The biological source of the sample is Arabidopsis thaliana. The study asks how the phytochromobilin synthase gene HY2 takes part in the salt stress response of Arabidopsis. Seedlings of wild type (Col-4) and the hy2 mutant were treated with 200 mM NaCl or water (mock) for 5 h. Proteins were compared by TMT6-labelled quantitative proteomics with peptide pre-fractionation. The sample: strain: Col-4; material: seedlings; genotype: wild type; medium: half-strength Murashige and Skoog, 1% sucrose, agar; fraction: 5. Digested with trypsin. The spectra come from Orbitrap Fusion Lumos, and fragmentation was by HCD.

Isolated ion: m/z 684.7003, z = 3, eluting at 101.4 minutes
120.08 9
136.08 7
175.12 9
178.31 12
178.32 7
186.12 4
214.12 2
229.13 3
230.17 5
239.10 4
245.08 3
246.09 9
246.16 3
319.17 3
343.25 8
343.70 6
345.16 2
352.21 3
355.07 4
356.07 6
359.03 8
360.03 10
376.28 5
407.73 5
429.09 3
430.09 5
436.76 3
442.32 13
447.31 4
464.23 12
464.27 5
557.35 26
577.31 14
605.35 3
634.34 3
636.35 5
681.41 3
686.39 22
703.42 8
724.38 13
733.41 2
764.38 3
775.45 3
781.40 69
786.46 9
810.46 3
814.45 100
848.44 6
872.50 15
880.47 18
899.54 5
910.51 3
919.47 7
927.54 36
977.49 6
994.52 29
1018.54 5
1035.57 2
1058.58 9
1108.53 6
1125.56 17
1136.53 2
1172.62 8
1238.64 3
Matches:
1. [+229.1629]-LVDEQIMNVGFISMAR (confidence 99%)
PTMs: a TMT 6/10/11-plex tag on the N-terminus
Theoretical neutral mass: 2051.0747 Da
Precursor mass error: +2.1 ppm
Matched intensity: 74%
Bonds covered: 14 of 15
Order taken from the database: S13-M14
Explained peaks: y1 +R = 175.12 | y2 +A = 246.16 | y4 +SM = 464.23 | y5 +I = 577.31 | y6 +F = 724.38 | y7 +G = 781.40 | y8 +V = 880.47 | y9 +N = 994.52 | y10 +M = 1125.56 | y11 +I = 1238.64 | b1 +[+229.1629]-L = 343.25 | b2 +V = 442.32 | b3 +D = 557.35 | b4 +E = 686.39 | b5 +Q = 814.45 | b6 +I = 927.54 | b7 +M = 1058.58 | b8 +N = 1172.62 | y2-NH3 = 229.13 | y7-NH3 = 764.38 | y9-NH3 = 977.49 | y10-NH3 = 1108.53 | b6-NH3 = 910.51 | a5 = 786.46 | a6 = 899.54 | int. NV-CO = 186.12 | int. NV = 214.12 | int. DE = 245.08 | int. MN = 246.09 | int. MNV = 345.16 | immonium F = 120.08 | whole tag = 230.17